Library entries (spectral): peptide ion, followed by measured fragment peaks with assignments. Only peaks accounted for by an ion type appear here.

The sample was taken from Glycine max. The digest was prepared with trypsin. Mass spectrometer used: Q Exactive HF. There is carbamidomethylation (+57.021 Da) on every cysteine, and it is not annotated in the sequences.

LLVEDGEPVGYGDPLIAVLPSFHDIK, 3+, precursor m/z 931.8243
197.128	70	int. PV
199.180	481	a2
211.144	207	int. PL
227.175	481	b2
229.117	92	int. VE
253.092	67	int. HD
254.150	67	int. PVG
260.197	67	y2
270.108	81	int. GDP
284.198	59	int. IAV
326.243	94	b3
455.288	77	b4
512.284	216	y4
584.247	107	int. PSFHD
589.258	639	int. PVGYGD
627.340	70	b6
697.329	315	int. PSFHDI
756.380	107	b7
843.433	999	y7
956.519	397	y8
1055.585	239	y9
1126.623	416	y10
1239.703	193	y11
1449.838	109	y13
Reliability: very high, 99%

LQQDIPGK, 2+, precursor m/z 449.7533
70.066	304	immonium P
84.045	102	immonium Q-NH3
84.081	166	immonium K-NH3
86.097	999	immonium L/I
101.071	71	immonium Q
129.102	184	y1-H2O
130.086	78	y1-NH3
147.113	128	y1
204.134	105	y2
225.123	49	b2-NH3
242.149	58	b2
244.093	46	int. QD
301.186	380	y3
384.207	64	y7-H2O++
414.269	24	y4
467.222	20	b4-H2O
Reliability: very high, 99%